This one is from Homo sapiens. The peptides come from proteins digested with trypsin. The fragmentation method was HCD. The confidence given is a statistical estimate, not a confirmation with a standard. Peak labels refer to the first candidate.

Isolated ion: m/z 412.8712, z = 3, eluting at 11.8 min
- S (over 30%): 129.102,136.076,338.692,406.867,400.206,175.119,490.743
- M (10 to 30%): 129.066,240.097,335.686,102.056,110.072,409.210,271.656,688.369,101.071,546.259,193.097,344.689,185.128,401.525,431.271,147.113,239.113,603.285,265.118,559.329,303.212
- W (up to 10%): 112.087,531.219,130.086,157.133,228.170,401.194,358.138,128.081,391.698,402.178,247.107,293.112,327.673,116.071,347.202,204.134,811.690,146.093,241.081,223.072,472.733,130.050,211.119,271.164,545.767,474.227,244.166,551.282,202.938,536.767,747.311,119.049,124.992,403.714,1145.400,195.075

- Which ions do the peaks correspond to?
  y1+ = 175.119, y2+ = 303.212, y3+ = 431.271, y4+ = 559.329, y5+ = 688.369, y5++ = 344.689, y6++ = 409.210, y7++ = 490.743, y4-NH3++ = 271.656, y5-H2O++ = 335.686, y6-H2O++ = 400.206, y8-H2O++ = 545.767, y8-NH3++ = 546.259, b2-H2O+ = 239.113, b2-NH3+ = 240.097, b3-H2O+ = 402.178, b4-H2O+ = 531.219, a1+ = 101.071, precursor-H2O+++ = 406.867, int. YE-CO = 265.118, int. YE = 293.112, immonium E = 102.056, immonium R-NH3 = 112.087, immonium Y = 136.076

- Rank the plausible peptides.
  QQYEEQQKR [almost certain]

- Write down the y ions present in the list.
  y1, y2, y3, y4, y5, y6 and y7.

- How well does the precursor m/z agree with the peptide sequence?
  Calculated m/z 412.8704 implies an error of +1.9 ppm.